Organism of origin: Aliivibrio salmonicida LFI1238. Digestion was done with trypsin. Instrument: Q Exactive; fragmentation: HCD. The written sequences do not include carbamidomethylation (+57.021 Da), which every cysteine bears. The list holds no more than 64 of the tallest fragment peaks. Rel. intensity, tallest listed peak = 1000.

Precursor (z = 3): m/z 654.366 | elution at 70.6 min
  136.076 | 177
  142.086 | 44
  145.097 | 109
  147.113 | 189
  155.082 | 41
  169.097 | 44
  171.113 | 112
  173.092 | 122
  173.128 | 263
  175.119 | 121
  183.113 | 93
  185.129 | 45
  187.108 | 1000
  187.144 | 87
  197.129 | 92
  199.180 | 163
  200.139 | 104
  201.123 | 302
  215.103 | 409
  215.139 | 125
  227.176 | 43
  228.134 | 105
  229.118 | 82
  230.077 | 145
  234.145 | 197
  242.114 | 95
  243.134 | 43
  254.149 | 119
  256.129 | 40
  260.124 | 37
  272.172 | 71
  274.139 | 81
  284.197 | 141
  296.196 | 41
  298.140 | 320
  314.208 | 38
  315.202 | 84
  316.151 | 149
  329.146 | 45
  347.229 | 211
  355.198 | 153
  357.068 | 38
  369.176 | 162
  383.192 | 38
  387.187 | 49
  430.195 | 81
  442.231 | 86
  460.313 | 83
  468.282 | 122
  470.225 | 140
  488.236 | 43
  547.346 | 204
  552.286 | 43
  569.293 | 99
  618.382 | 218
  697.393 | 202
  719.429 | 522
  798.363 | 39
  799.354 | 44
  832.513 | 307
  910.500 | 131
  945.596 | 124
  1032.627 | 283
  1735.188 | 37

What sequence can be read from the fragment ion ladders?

Given a precursor m/z of 654.366 and a charge of 3+, the neutral mass equals 1960.076 Da.

From a start of water plus a proton (19.018), the y ions read from the C-terminal end:
y1 147.113: +128.095 = K
y2 234.145: +87.032 = S
y3 347.229: +113.084 = L/I
y4 460.313: +113.084 = L/I
y5 547.346: +87.033 = S
y6 618.382: +71.036 = A
y7 719.429: +101.047 = T
y8 832.513: +113.084 = L/I
y9 945.596: +113.083 = L/I
y10 1032.627: +87.031 = S
End of the y ladder to MH+: 928.46 = a gap that this step does not resolve

b fragments, read from the N-terminus, starting with one proton (1.007):
b2 215.103: +214.096 = a gap that may be D + V (this step gives no order)
b3 316.151: +101.048 = T
b4 387.187: +71.036 = A
b5 488.236: +101.049 = T

Given the precursor mass, the b ion at 488.236 and the y ion at 1032.627 break bonds that are 441.23 apart: a gap that this step does not resolve

That gives (214.096 Da)TAT(441.23 Da)SLLTASLLSK; these steps do not settle the rest. Leu and Ile weigh the same, so both are written L.

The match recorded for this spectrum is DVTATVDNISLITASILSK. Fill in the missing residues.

DV weighs 214.095, for the gap of 214.096.
VDNI weighs 441.222, for the gap of 441.23.
The peptide's calculated mass is 1960.073 Da.

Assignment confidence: 99%
Explained peaks: int(TA-28) (145.10), y(1) (147.11), int(TA-18) (155.08), int(TA) (173.09), int(VT-28) (173.13), int(VT-18) (183.11), a(2) (187.11), int(IT-28) (187.14), int(IT-18) (197.13), int(LI-28) (199.18), int(NI-28) (200.14), int(VT) (201.12), b(2) (215.10), int(IT) (215.14), int(LI) (227.18), int(NI) (228.13), int(DN) (230.08), y(2) (234.15), int(TAS-18) (242.11), int(TAT-18) (256.13), int(TAS) (260.12), int(TAT) (274.14), int(ISL-18) (296.20), b(3)-18 (298.14), int(ISL) (314.21), b(3) (316.15), int(VDN) (329.15), y(3) (347.23), b(4)-18 (369.18), b(4) (387.19), int(TVDN) (430.20), int(VDNI) (442.23), y(4) (460.31), b(5)-18 (470.23), b(5) (488.24), y(5) (547.35), b(6)-18 (569.29), y(6) (618.38), y(7) (719.43), b(8)-18 (798.36), b(8)-17 (799.35), y(8) (832.51), y(9) (945.60), y(10) (1032.63)